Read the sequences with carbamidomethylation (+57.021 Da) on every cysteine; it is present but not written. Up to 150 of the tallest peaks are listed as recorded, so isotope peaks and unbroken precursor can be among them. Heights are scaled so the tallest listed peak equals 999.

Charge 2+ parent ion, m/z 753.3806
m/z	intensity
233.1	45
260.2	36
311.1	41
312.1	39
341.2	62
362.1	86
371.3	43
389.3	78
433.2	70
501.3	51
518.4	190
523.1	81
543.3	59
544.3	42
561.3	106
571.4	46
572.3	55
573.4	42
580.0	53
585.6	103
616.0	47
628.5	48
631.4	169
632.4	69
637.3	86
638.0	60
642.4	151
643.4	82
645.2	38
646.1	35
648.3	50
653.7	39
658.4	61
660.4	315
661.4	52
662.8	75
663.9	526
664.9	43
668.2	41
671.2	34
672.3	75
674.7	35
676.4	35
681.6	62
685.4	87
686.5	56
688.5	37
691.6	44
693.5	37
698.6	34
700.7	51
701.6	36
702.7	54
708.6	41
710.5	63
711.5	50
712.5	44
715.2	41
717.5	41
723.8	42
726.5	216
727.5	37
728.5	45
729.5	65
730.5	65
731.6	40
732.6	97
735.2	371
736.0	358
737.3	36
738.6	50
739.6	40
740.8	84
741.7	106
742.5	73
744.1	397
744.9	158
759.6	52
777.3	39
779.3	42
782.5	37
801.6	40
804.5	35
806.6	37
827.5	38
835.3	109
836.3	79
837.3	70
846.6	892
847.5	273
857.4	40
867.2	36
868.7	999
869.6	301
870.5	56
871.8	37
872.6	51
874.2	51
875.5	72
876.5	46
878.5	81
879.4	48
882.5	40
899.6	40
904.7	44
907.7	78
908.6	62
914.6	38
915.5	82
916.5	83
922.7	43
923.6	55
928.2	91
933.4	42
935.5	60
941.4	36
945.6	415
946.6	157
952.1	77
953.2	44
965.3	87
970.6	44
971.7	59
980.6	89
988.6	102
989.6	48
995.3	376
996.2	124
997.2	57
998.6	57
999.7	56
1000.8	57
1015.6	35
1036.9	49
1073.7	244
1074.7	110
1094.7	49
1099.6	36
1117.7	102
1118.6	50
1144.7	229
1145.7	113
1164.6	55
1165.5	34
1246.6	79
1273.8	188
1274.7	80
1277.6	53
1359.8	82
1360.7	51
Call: TMEAQVSQLEELK (99%)
PTMs: none; Molecular formula: C63H108N16O24S; Mass error: +1.6 ppm; Matched intensity: 37%; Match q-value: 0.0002; Protein: Uncharacterized protein (CHLRE_17g736900v5, A0A2K3CRG3); Protein positions: 124-136
What each peak is: y2 260.2 | y3 389.3 | y4 518.4 | y5 631.4 | y7 846.6 | y8 945.6 | y9 1073.7 | y10 1144.7 | y11 1273.8 | b2 233.1 | b3 362.1 | b4 433.2 | b5 561.3 | b6 660.4 | b8 875.5 | b9 988.6 | b10 1117.7 | b11 1246.6 | b12 1359.8 | y4-NH3 501.3 | b5-H2O 543.3 | b6-H2O 642.4 | b7-H2O 729.5 | b9-H2O 970.6 | b10-H2O 1099.6 | precursor-H2O 2+ 744.1 | b6 iso1 661.4 | y7 iso1 847.5 | b8 iso1 876.5 | y8 iso1 946.6 | b9 iso1 989.6 | y9 iso1 1074.7 | b10 iso1 1118.6 | y10 iso1 1145.7 | y11 iso1 1274.7 | b12 iso1 1360.7

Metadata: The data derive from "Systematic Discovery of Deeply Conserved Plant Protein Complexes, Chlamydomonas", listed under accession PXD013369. The sample was prepared from Chlamydomonas reinhardtii. Recorded for this sample: run type: fraction series; strain: UTEX 2337 (cell wall-less); material: whole cells; extract: nuclear extract (CelLytic PN kit); method: size exclusion fractionation (BioSep-SEC-s4000), Orbitrap Fusion; fraction: 27. Protease: trypsin. MS2 resolution: low (0.5 m/z tolerance).